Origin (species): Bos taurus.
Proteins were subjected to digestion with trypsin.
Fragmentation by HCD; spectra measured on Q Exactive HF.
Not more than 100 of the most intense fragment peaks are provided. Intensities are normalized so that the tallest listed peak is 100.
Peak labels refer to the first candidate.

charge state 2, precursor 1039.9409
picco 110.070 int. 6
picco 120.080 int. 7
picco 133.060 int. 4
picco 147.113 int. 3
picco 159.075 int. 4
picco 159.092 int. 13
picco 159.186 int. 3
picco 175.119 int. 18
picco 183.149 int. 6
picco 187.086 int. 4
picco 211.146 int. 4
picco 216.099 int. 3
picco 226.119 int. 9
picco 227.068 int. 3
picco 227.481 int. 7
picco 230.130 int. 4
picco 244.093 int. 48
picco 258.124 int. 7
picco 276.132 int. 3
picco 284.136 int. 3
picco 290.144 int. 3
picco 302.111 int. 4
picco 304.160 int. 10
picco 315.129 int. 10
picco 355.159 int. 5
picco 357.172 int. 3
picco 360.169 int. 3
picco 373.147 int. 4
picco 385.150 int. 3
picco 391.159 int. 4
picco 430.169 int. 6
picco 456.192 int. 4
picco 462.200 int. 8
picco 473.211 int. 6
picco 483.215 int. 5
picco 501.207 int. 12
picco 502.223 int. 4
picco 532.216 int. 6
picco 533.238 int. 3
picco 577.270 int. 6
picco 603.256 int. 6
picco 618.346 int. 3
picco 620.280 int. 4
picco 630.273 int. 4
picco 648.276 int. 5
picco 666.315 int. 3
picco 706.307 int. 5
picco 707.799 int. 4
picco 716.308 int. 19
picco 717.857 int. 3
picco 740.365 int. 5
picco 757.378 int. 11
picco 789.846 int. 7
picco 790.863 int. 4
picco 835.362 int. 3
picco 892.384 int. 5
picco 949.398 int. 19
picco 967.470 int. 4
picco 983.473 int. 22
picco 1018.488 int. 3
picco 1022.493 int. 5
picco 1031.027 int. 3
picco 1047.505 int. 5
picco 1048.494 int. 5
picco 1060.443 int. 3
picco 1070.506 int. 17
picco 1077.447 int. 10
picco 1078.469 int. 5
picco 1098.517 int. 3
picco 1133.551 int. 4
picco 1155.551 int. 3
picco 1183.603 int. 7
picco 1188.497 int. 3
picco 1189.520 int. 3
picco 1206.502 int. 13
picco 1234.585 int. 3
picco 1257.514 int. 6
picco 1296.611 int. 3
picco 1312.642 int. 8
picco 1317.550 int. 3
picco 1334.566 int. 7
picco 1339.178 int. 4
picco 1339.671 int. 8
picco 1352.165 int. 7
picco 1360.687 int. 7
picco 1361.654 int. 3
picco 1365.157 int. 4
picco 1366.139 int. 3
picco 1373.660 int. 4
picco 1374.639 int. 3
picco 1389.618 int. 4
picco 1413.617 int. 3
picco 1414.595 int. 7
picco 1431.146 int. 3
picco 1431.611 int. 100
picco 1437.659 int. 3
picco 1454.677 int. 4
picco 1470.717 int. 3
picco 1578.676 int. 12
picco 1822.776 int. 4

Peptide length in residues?
18 residues.

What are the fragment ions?
- y1+, 175.119
- y2+, 290.144
- y4+, 577.270
- y5+, 706.307
- y6+, 835.362
- y7+, 892.384
- y8+, 949.398
- y9+, 1077.447
- y10+, 1206.502
- y11+, 1334.566
- y12+, 1431.611
- y12++, 716.308
- y13+, 1578.676
- y13++, 789.846
- b2+, 258.124
- b3+, 373.147
- b4+, 430.169
- b5+, 501.207
- b6+, 648.276
- y9-NH3+, 1060.443
- y10-H2O+, 1188.497
- y11-NH3+, 1317.550
- y12-H2O+, 1413.617
- y12-NH3+, 1414.595
- y12-NH3++, 707.799
- b6-H2O+, 630.273
- a2+, 230.130
- a5+, 473.211
- a6+, 620.280
- internal PQ, 226.119
- internal DGA, 244.093
- internal GAF, 276.132
- internal WD, 302.111
- internal EQG, 315.129
- internal PQE, 355.159
- internal DGAF, 391.159
- internal PQEQ, 483.215
- F immonium, 120.080
- W immonium, 159.092

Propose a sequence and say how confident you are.
AWDGAFPQEQGGEETWDR (confidence 0.99)

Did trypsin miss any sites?
No.